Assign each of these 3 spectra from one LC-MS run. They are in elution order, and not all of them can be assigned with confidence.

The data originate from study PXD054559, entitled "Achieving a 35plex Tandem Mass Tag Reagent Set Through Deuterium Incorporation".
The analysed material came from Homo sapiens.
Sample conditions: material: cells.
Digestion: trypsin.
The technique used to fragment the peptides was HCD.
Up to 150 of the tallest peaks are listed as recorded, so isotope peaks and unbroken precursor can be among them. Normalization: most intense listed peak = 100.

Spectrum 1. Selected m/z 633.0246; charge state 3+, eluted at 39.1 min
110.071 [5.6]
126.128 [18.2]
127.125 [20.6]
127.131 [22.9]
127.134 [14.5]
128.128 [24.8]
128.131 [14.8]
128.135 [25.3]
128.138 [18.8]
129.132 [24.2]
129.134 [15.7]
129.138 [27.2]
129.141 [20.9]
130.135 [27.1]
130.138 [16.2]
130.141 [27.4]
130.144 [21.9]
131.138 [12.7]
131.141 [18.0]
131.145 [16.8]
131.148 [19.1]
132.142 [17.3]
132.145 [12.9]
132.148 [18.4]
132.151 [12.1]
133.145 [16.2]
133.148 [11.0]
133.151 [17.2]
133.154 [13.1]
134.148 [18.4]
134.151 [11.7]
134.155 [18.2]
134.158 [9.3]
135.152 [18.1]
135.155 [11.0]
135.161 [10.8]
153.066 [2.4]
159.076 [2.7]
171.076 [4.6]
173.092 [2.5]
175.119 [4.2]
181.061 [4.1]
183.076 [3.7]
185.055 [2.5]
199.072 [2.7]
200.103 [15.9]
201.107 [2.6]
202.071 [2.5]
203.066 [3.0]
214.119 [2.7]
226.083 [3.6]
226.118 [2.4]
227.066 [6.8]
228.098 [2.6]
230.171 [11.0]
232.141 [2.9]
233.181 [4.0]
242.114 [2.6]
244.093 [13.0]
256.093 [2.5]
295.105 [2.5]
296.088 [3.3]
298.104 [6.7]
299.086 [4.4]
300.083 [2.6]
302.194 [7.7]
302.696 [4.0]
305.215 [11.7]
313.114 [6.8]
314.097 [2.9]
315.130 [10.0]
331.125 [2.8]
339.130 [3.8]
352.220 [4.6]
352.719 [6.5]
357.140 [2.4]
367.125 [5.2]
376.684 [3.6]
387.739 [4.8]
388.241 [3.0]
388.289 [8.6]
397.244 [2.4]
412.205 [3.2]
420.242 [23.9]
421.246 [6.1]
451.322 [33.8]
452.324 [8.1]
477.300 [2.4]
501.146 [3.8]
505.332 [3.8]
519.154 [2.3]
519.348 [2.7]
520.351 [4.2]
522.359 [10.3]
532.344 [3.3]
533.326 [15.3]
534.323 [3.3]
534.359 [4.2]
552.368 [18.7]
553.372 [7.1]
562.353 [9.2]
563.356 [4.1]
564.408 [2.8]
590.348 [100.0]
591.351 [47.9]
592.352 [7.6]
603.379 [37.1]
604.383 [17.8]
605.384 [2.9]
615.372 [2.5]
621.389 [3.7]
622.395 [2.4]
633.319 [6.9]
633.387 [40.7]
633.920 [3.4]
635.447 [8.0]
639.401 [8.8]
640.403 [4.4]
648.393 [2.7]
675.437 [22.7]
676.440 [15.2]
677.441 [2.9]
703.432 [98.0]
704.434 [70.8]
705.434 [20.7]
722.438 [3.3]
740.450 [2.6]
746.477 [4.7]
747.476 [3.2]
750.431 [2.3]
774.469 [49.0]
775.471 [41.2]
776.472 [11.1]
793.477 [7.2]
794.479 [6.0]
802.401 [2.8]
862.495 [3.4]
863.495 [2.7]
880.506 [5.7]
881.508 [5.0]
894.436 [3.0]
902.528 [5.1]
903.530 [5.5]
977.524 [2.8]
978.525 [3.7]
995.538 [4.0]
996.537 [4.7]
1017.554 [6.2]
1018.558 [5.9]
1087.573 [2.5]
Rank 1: unknown

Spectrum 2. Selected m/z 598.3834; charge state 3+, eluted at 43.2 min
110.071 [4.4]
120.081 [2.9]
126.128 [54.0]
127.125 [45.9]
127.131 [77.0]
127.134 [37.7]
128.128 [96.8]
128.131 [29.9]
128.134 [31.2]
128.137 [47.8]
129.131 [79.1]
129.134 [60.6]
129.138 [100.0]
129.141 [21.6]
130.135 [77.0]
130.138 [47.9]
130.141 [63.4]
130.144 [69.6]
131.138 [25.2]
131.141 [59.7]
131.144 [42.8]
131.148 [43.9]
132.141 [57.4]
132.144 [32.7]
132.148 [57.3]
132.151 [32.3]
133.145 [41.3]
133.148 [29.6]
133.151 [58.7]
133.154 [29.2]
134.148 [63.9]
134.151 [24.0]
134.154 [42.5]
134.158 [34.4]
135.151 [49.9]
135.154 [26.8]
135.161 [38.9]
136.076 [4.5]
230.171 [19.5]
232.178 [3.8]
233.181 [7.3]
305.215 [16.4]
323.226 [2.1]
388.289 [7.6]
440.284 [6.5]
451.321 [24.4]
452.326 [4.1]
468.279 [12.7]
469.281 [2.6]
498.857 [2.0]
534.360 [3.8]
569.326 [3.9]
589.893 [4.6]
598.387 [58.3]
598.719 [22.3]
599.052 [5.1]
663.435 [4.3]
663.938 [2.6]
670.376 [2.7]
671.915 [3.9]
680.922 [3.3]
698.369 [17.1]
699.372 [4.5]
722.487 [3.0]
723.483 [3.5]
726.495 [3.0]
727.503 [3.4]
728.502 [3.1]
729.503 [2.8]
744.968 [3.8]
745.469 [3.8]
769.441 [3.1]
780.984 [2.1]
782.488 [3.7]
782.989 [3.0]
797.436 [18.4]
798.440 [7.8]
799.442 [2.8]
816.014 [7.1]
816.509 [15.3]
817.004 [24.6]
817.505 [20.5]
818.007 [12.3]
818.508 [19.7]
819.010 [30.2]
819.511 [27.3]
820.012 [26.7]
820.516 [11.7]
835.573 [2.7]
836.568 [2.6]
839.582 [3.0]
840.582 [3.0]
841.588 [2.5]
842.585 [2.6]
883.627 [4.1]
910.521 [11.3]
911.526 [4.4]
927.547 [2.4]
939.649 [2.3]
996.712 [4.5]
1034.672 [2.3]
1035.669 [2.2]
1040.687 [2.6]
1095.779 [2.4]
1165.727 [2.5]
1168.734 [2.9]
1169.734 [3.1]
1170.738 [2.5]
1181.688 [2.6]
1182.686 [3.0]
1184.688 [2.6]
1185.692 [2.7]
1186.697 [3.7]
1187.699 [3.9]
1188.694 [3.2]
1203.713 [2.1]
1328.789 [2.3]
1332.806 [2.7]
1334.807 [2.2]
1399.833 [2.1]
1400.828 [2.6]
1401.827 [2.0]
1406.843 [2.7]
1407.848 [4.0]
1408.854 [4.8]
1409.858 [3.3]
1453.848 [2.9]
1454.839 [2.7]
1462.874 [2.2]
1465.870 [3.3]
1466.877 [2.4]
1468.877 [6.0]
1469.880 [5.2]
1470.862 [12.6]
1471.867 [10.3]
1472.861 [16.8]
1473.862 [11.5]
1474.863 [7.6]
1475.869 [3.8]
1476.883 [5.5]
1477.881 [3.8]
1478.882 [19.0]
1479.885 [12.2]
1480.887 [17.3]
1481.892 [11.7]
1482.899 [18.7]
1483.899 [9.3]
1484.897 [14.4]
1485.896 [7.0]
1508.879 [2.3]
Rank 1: (+304.21)-LEEVK(+304.21)LK(+304.21) with a sodium ion in place of a proton (+21.982 Da) (unlocalised) (prob. 85%); or other (prob. 15%)
Peak identities: 126.13 (reporter ion), 127.13 (reporter ion), 127.13 (reporter ion), 127.13 (reporter ion), 128.13 (reporter ion), 128.13 (reporter ion), 128.13 (reporter ion), 128.14 (reporter ion), 129.13 (reporter ion), 129.13 (reporter ion), 129.14 (reporter ion), 129.14 (reporter ion), 130.14 (reporter ion), 130.14 (reporter ion), 130.14 (reporter ion), 130.14 (reporter ion), 131.14 (reporter ion), 131.14 (reporter ion), 131.14 (reporter ion), 131.15 (reporter ion), 132.14 (reporter ion), 132.14 (reporter ion), 132.15 (reporter ion), 132.15 (reporter ion), 133.15 (reporter ion), 133.15 (reporter ion), 133.15 (reporter ion), 133.15 (reporter ion), 134.15 (reporter ion), 134.15 (reporter ion), 134.15 (reporter ion), 134.16 (reporter ion), 135.15 (reporter ion), 135.15 (reporter ion), 135.16 (reporter ion), 305.22 (tag ion), 451.32 (y1), 452.33 (y1+i), 498.86 (y3^2), 569.33 (b2), 598.39 (p^3), 598.72 (p^3+i), 599.05 (p^3+2i), 670.38 (a3), 671.92 (b6^2), 698.37 (b3), 699.37 (b3+i), 769.44 (a4), 797.44 (b4), 798.44 (b4+i), 799.44 (b4+2i), 996.71 (y3), 1095.78 (y4)

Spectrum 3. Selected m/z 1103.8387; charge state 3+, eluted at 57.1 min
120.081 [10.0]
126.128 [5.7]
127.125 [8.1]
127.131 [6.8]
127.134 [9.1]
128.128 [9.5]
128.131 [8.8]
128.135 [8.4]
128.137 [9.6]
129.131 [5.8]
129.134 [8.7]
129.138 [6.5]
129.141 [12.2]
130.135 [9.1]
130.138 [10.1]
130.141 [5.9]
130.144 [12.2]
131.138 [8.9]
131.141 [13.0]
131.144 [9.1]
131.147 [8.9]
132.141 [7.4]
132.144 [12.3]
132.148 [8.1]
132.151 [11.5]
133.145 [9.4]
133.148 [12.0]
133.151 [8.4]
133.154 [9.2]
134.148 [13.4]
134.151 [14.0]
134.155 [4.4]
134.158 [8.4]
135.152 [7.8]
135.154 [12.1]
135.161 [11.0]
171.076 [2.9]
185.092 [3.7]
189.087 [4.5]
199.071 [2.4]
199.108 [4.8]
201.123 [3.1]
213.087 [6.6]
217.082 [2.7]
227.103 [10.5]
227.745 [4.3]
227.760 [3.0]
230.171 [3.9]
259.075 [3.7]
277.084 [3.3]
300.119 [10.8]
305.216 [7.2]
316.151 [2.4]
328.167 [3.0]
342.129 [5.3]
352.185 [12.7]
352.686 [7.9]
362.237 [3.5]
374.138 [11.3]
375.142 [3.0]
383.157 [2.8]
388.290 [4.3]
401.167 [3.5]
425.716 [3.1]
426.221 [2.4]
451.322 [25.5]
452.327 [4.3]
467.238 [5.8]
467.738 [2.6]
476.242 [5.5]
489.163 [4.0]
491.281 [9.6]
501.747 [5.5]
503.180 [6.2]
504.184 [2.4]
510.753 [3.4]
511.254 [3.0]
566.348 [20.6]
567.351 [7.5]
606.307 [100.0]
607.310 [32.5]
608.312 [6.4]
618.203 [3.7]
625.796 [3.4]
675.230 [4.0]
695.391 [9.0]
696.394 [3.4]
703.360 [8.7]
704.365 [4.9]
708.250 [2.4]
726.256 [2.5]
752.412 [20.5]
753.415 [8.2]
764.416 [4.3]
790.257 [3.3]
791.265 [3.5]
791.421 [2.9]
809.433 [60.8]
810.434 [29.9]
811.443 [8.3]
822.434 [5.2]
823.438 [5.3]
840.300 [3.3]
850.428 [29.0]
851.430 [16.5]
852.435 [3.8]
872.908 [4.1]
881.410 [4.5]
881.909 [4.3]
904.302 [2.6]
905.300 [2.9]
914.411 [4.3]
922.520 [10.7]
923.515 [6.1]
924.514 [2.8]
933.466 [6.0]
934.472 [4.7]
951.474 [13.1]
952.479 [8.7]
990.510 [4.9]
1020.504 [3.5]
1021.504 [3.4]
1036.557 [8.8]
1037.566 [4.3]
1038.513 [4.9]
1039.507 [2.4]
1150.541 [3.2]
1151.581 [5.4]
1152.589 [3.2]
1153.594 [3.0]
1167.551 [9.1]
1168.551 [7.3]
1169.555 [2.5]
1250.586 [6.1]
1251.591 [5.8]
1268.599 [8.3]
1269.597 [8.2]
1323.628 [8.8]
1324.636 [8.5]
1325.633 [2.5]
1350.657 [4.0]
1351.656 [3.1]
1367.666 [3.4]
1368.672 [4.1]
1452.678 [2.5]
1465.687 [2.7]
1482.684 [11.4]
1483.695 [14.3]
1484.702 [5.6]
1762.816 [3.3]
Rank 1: (+304.21)-GEDPFTSETVDPEM(+15.99)EGDDNLGGEDK(+304.21) as its M+2 isotope (prob. 98%)
Explained intensity: 87%
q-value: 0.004
Peak identities: 120.08 (imm. F), 126.13 (reporter ion), 127.13 (reporter ion), 127.13 (reporter ion), 127.13 (reporter ion), 128.13 (reporter ion), 128.13 (reporter ion), 128.14 (reporter ion), 128.14 (reporter ion), 129.13 (reporter ion), 129.13 (reporter ion), 129.14 (reporter ion), 129.14 (reporter ion), 130.14 (reporter ion), 130.14 (reporter ion), 130.14 (reporter ion), 130.14 (reporter ion), 131.14 (reporter ion), 131.14 (reporter ion), 131.14 (reporter ion), 131.15 (reporter ion), 132.14 (reporter ion), 132.14 (reporter ion), 132.15 (reporter ion), 132.15 (reporter ion), 133.15 (reporter ion), 133.15 (reporter ion), 133.15 (reporter ion), 133.15 (reporter ion), 134.15 (reporter ion), 134.15 (reporter ion), 134.16 (reporter ion), 134.16 (reporter ion), 135.15 (reporter ion), 135.15 (reporter ion), 135.16 (reporter ion), 171.08 (internal-TS-H2O), 185.09 (internal-DP-CO), 189.09 (internal-TS), 199.07 (internal-SE-H2O), 199.11 (internal-PE-CO), 201.12 (internal-TV), 213.09 (internal-DP), 217.08 (internal-SE), 227.10 (internal-PE), 259.08 (internal-EM(+15.99)-H2O), 277.08 (internal-EM(+15.99)), 305.22 (tag ion), 316.15 (internal-TVD), 342.13 (internal-EDP), 362.24 (b1), 374.14 (internal-PEM(+15.99)), 375.14 (internal-PEM(+15.99)+i), 451.32 (y1), 452.33 (y1+i), 489.16 (internal-DPEM(+15.99)), 491.28 (b2), 503.18 (internal-PEM(+15.99)E), 504.18 (internal-PEM(+15.99)E+i), 566.35 (y2), 567.35 (y2+i), 606.31 (b3), 607.31 (b3+i), 608.31 (b3+2i), 675.23 (internal-PEM(+15.99)EGD), 695.39 (y3), 696.39 (y3+i), 703.36 (b4), 704.37 (b4+i), 752.41 (y4), 753.42 (y4+i), 791.42 (y5-H2O), 809.43 (y5), 810.43 (y5+i), 811.44 (y5+2i), 822.43 (a5), 823.44 (a5+i), 850.43 (b5), 851.43 (b5+i), 852.44 (b5+2i), 922.52 (y6), 923.52 (y6+i), 924.51 (y6+2i), 933.47 (b6-H2O), 934.47 (b6-H2O+i), 951.47 (b6), 952.48 (b6+i), 1020.50 (b7-H2O), 1021.50 (b7-H2O+i), 1036.56 (y7), 1037.57 (y7+i), 1038.51 (b7), 1039.51 (b7+i), 1151.58 (y8), 1152.59 (y8+i), 1153.59 (y8+2i), 1167.55 (b8), 1168.55 (b8+i), 1169.56 (b8+2i), 1250.59 (b9-H2O), 1251.59 (b9-H2O+i), 1268.60 (b9), 1269.60 (b9+i), 1323.63 (y10), 1324.64 (y10+i), 1325.63 (y10+2i), 1367.67 (b10), 1368.67 (b10+i), 1452.68 (y11), 1482.68 (b11), 1483.70 (b11+i), 1484.70 (b11+2i)